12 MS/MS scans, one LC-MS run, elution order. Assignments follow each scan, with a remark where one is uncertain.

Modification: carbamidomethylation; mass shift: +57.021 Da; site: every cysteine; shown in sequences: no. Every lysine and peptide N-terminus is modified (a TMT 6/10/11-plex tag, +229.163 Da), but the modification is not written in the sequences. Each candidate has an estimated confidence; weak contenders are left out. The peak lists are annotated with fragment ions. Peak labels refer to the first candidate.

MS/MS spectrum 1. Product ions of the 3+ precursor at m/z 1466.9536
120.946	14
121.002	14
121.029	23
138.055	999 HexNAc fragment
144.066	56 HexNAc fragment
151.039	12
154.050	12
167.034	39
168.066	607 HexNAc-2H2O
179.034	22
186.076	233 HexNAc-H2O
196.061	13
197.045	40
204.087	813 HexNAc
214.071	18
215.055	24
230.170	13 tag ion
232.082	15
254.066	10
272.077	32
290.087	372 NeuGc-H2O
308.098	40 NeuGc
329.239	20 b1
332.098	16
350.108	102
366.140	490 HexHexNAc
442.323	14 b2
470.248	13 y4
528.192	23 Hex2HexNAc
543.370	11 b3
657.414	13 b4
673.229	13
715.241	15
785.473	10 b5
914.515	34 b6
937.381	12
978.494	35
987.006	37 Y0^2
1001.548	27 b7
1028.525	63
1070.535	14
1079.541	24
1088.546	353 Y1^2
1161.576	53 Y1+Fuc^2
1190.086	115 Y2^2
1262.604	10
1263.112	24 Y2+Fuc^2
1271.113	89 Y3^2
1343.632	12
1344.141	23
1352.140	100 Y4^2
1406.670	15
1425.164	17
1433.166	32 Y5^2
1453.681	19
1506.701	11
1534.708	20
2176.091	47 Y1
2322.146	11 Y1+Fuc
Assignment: VLTNQESPYQN[+2423.8467]HTGR as its M+2 isotope
Match confidence: 90%
Formula: C173[13C]4H283N32[15N]O95
Bond coverage: 8 of 14
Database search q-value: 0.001
Protein's organism: Mus musculus
Precursor neutral mass: 4397.839 Da (M+2 peak)

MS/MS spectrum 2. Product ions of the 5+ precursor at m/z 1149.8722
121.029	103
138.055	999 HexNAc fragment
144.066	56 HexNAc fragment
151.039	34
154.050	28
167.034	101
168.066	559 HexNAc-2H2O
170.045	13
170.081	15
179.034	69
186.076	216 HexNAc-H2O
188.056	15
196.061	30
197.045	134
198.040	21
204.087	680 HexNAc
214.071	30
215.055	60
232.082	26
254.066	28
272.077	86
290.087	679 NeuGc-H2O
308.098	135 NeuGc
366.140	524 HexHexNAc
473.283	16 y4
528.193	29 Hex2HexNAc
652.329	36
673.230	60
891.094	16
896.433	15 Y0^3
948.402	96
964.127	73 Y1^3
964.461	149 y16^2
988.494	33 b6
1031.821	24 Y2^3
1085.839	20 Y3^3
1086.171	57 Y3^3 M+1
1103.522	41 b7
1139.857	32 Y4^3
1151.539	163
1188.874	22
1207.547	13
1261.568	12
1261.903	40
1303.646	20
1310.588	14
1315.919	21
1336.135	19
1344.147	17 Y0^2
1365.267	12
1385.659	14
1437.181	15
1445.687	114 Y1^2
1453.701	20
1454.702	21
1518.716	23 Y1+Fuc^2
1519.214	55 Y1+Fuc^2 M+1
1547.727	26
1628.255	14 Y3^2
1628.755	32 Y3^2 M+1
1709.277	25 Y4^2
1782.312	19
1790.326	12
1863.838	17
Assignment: EYHTIDDHCVYNSTHLGIQR carrying about 3056 Da of N-glycan of unsettled composition, taking the precursor as the M+2 isotope peak
Match confidence: 90%
Precursor neutral mass: 5744.325 Da

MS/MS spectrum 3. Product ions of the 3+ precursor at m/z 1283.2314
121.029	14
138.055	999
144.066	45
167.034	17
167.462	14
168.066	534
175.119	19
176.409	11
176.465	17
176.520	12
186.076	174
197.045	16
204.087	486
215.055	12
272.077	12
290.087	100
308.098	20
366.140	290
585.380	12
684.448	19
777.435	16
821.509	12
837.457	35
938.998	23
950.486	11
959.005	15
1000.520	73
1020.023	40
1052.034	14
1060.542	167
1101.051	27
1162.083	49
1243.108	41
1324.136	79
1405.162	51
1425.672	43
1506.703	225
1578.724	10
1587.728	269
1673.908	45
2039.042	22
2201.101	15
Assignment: unknown
Precursor neutral mass: 3846.672 Da

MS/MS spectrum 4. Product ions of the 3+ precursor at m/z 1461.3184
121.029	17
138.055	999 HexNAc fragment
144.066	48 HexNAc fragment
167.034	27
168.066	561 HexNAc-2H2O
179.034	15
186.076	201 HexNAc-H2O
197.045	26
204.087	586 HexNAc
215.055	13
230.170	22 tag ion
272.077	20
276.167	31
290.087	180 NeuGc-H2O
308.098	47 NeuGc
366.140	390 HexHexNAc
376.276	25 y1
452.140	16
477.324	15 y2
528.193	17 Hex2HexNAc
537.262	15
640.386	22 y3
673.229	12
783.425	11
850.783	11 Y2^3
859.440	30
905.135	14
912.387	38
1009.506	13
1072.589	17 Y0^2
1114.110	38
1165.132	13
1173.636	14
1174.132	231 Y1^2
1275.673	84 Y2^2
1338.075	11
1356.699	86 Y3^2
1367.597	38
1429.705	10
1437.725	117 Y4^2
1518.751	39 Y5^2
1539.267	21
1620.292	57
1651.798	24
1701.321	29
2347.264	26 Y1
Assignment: TIEQERN[+2236.7623]ASFVYTK as its M+1 isotope
Match confidence: 90%
Formula: C174[13C]8H292N28[15N]2O92
Bond coverage: 3 of 13
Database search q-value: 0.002
Precursor neutral mass: 4380.933 Da (M+1 peak)

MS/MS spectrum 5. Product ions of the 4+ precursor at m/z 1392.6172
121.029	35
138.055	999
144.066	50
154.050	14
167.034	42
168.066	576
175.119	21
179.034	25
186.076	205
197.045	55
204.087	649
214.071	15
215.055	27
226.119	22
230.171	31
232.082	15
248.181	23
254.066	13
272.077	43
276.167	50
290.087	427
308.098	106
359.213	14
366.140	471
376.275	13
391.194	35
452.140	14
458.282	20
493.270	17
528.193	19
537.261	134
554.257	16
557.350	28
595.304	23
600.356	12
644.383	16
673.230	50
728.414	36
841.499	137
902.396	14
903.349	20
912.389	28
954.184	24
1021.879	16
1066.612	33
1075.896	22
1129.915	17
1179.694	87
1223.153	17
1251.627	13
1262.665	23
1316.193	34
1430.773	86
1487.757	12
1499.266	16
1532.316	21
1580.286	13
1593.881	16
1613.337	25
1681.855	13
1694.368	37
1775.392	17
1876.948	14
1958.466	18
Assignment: no reliable match
Precursor neutral mass: 5566.440 Da

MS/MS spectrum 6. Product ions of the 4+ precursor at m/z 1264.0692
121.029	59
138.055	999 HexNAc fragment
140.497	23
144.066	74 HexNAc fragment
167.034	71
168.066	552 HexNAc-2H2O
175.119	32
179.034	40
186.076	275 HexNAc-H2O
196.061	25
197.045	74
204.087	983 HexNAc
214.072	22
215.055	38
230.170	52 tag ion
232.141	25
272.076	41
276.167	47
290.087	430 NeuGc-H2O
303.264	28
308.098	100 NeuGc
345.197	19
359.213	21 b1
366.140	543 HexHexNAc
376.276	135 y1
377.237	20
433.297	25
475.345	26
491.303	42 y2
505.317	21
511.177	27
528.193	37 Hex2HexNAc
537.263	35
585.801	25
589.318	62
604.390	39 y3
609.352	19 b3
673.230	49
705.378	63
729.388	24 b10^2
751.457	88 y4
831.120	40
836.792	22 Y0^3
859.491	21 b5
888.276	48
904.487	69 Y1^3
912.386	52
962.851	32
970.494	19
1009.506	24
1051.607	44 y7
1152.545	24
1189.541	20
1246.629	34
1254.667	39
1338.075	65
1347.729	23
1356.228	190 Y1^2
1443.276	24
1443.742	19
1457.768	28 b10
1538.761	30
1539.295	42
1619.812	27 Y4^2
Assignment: ELHHLQEQNVSNVFLDK carrying about 2545 Da of N-glycan of unsettled composition
Match confidence: 90%
Precursor neutral mass: 5052.248 Da

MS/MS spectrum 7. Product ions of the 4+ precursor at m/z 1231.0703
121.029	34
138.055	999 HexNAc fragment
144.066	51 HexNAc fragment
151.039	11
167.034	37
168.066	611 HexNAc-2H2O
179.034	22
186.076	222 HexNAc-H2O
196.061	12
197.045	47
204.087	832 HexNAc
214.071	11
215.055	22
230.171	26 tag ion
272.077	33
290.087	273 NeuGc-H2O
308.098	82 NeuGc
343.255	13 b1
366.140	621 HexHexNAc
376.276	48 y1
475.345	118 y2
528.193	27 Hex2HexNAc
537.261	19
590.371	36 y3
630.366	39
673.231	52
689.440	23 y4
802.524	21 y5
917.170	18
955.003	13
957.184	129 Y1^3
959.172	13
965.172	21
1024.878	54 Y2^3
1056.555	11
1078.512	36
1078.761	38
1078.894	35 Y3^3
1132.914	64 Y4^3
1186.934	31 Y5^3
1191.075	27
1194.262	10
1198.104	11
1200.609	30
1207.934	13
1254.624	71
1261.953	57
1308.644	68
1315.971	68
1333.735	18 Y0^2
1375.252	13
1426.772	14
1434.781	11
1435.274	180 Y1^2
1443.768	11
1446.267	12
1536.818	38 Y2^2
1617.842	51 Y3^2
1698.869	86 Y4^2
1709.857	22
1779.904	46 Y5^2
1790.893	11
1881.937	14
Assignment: IN[+2253.7776]VSYTGERPSSNMVIVDVK as its M+1 isotope
Match confidence: 90%
Formula: C196[13C]8H337N33[15N]2O100S
Bond coverage: 6 of 19
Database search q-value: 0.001
Protein's organism: Mus musculus
Precursor neutral mass: 4920.252 Da (M+1 peak)

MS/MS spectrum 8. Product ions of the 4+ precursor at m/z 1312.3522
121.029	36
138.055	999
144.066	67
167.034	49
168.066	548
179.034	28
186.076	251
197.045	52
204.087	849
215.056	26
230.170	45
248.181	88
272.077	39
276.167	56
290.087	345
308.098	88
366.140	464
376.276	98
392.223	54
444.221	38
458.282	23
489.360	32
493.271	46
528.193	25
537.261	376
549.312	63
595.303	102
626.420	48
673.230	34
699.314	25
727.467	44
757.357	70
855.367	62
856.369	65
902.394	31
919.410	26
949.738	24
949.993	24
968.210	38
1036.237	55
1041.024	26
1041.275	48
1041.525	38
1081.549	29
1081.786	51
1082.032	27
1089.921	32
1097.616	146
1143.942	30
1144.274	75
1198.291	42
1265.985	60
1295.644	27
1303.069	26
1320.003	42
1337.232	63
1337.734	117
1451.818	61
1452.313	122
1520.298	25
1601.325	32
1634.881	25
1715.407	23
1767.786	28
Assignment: no confident match
Precursor neutral mass: 5245.380 Da

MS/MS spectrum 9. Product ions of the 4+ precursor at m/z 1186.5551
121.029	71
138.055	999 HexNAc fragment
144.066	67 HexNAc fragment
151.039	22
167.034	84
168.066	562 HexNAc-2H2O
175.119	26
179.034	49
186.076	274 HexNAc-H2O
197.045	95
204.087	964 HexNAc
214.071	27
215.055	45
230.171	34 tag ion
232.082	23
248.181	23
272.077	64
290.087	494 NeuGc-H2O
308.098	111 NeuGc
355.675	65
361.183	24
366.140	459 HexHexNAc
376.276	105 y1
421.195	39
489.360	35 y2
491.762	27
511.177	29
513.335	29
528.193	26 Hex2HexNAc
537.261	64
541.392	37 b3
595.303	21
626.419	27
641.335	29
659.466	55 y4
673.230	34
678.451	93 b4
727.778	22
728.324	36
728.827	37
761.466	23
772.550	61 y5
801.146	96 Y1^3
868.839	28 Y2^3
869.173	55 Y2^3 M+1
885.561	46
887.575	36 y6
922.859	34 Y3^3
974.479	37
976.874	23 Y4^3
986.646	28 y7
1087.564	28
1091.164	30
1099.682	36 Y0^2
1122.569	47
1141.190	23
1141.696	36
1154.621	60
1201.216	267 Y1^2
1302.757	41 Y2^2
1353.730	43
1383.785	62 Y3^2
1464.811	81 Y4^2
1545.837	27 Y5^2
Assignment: VVLHPN[+2543.8526]HSVVDIGLIK as its M+1 isotope
Match confidence: 90%
Formula: C191[13C]8H327N31[15N]2O97
Bond coverage: 8 of 15
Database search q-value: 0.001
Protein's organism: Mus musculus
Precursor neutral mass: 4742.191 Da (M+1 peak)

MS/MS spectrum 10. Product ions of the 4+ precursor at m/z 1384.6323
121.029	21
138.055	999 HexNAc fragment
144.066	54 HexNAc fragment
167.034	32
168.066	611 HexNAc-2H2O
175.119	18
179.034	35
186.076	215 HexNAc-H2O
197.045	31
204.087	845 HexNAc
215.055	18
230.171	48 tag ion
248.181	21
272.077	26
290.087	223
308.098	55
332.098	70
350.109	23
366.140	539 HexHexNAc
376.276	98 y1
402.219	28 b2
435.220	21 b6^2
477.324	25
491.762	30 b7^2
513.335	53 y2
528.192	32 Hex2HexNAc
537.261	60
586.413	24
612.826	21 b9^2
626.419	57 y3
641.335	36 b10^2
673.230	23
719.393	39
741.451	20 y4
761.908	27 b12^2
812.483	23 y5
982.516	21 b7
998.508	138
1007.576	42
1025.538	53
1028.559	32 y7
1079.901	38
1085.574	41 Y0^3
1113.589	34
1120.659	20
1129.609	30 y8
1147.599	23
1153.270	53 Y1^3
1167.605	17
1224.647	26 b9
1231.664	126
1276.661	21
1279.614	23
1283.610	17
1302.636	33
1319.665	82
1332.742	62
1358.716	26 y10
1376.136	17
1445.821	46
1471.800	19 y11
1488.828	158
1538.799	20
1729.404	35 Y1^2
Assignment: GDTHTQILEGLQFNLTQTSEADIHK with an N-glycan of about 2280 Da, composition not settled, taking the precursor as the M+1 isotope peak
Match confidence: 90%
Precursor neutral mass: 5534.500 Da

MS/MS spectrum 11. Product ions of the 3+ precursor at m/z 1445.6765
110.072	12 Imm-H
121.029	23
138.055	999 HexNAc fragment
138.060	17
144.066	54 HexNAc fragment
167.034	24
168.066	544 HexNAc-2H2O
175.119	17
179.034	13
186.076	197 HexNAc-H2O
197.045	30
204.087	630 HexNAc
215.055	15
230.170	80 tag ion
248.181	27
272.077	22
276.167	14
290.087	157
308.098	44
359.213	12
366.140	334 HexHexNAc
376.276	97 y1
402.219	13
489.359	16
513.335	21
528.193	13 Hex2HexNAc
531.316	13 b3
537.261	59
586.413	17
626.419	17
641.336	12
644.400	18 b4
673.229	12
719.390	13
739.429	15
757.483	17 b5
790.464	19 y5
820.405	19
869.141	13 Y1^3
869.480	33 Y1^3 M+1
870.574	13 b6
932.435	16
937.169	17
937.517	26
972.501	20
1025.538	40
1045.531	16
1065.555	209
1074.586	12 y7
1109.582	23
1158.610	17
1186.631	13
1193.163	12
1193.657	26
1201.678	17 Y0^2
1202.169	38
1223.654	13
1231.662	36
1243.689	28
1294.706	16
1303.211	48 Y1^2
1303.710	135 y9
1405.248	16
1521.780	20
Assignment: GLMLLLNDTQHFSNNVK plus an N-glycan near 1931 Da; its composition is open, taking the precursor as the M+2 isotope peak
Match confidence: 90%
Precursor neutral mass: 4334.008 Da

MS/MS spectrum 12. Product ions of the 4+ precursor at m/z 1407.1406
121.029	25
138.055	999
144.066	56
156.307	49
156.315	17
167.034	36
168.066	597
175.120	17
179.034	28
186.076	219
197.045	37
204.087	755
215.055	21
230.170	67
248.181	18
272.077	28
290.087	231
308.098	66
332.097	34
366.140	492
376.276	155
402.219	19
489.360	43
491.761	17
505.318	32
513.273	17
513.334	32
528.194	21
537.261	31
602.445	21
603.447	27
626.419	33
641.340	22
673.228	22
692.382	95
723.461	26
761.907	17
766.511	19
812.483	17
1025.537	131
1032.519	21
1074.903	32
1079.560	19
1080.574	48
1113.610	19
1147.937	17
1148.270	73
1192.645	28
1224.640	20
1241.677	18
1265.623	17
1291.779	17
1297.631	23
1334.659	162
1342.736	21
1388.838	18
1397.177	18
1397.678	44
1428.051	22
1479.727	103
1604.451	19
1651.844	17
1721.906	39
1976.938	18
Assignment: no confident match
Precursor neutral mass: 5624.533 Da

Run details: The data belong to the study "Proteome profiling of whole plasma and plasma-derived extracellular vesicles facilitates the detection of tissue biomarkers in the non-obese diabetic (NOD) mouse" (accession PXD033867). Organism: Mus musculus. Plasma depleted of albumin, transferrin and IgG, TMT 10-plex labelled, peptides fractionated by HiRIEF (IPG 3-10), then LC-MS/MS on Q Exactive HF. Sample details: strain: NOD; fraction: HiRIEF fraction 02. The proteins had been digested by trypsin. Instrument = Q Exactive HF; fragmentation = HCD.